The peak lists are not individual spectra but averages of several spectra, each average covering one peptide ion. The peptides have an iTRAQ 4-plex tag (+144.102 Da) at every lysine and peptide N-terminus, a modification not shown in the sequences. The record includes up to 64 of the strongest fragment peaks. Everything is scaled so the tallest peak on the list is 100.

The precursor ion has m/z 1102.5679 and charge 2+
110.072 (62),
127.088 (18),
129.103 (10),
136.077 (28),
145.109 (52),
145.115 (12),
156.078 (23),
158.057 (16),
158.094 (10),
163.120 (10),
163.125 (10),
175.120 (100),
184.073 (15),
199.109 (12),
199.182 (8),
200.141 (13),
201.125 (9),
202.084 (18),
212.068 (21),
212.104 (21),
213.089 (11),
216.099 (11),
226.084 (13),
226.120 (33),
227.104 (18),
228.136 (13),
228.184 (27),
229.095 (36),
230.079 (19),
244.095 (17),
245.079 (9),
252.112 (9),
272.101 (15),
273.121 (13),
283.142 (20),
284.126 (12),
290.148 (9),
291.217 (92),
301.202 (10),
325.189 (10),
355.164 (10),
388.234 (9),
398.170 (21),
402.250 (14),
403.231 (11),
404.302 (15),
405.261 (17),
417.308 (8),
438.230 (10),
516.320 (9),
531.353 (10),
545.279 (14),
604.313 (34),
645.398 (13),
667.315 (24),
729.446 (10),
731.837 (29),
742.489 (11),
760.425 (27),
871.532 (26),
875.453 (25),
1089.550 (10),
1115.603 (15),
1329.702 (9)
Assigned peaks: cleaved tag at 145.109; y1-17 at 158.094; y1 at 175.120; y2-17 at 273.121; y2 at 290.148; y3 at 403.231; b1 at 417.308; y4 at 516.320; b2 at 531.353; b3 at 645.398; b9^2 at 667.315; b10^2 at 731.837; y6 at 742.489; b4 at 760.425; y7 at 871.532; b5 at 875.453; b7 at 1089.550; y9 at 1115.603; y11 at 1329.702
Peptide: KNNDDVDEDELLIIDR [99%]
Monoisotopic mass: 2203.1212 Da
Bonds covered: 12 of 15
Residues the ladder does not order: V6-D7, E8-D9

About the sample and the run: The analysed material came from Plasmodium falciparum. MS2 fragmentation method: HCD.